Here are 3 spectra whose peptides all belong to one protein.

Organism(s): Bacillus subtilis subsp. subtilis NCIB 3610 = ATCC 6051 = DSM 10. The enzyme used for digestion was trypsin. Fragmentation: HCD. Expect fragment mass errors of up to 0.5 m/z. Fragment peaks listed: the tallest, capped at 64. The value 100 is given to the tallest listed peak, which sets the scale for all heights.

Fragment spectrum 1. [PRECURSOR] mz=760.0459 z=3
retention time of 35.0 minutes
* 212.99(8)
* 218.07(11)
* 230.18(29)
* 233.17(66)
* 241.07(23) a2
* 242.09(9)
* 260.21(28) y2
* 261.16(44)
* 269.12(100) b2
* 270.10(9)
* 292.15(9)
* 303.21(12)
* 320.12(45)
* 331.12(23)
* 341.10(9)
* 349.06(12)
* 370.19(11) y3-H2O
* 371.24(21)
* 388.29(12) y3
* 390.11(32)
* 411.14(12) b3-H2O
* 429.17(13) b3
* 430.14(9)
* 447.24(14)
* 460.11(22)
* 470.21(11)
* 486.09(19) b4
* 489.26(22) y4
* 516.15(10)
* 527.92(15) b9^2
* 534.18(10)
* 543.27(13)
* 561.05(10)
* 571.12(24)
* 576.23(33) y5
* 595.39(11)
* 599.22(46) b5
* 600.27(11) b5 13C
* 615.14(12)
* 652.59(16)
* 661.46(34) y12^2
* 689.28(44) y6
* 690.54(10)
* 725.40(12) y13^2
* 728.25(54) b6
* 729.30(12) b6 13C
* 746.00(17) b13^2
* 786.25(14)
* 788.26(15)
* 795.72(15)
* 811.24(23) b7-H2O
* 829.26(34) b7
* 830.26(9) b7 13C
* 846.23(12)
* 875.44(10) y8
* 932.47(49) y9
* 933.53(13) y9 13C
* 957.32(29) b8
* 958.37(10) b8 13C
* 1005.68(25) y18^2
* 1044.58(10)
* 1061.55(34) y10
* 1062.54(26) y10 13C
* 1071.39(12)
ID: HMC(+57.02)GIETKPYEGSVLSTQLK
Assignment confidence: 0.99

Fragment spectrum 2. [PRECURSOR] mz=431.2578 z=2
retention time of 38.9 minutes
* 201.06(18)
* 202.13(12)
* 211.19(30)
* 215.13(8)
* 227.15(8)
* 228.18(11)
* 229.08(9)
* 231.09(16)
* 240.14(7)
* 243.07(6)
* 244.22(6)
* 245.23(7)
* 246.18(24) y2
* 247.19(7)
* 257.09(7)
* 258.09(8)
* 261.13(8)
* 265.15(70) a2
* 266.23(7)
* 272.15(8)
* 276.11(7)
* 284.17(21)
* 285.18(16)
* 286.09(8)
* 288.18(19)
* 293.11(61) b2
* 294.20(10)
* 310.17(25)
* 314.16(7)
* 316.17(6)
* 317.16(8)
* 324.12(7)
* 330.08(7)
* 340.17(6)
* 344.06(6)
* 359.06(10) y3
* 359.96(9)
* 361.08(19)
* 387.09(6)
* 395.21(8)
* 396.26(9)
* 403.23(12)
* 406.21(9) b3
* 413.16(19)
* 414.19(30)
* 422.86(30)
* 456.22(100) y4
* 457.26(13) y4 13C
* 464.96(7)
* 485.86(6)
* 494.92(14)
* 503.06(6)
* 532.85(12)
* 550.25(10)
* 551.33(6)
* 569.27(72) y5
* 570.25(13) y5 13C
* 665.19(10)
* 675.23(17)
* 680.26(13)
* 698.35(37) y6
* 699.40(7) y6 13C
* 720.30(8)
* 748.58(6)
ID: YEIPLVK
Assignment confidence: 0.99

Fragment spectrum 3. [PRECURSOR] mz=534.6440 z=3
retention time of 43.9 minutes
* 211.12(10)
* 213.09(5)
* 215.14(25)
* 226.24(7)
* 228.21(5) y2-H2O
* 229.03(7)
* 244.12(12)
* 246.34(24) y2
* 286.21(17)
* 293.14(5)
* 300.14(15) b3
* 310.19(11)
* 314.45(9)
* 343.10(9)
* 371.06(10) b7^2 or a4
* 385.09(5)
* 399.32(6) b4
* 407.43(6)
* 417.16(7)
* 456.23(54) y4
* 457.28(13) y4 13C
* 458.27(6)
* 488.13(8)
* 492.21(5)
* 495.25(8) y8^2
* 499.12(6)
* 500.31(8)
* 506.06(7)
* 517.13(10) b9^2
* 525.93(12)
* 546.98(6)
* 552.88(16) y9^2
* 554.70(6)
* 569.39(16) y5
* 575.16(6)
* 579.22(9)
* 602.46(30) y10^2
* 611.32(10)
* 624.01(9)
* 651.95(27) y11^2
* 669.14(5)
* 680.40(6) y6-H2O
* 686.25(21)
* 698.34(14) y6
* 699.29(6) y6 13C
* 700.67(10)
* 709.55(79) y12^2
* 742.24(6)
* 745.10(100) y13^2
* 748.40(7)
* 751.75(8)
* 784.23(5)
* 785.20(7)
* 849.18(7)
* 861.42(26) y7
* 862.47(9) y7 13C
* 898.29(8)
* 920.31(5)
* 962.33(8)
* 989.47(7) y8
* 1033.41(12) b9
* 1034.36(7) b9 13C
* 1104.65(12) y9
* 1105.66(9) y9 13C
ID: IADVVDKYEIPLVK
Assignment confidence: 0.99

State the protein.
Nitrite reductase [NAD(P)H] (nasD, P42435).

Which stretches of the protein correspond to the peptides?
HMCGIETKPYEGSVLSTQLK (302-321), IADVVDKYEIPLVK (580-593), YEIPLVK (587-593).

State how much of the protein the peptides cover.
Covered: 34 of 805 residues = 4%.